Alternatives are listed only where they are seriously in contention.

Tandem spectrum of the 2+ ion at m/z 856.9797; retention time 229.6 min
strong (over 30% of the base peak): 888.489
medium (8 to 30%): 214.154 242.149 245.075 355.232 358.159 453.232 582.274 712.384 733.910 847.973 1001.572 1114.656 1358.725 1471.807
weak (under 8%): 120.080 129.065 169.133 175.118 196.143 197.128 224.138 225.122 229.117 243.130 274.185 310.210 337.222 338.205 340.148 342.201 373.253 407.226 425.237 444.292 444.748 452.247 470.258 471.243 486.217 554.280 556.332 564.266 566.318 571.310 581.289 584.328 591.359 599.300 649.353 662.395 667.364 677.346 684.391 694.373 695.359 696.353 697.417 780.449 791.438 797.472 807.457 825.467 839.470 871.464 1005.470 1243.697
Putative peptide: no confident match
Observed mass: 1711.945 Da

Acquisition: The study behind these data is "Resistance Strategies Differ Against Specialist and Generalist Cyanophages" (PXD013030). Sample conditions: organism: Synechococcus; treatment: cyanophage infection. Proteins were digested with trypsin. Run on Q Exactive, fragmented with HCD.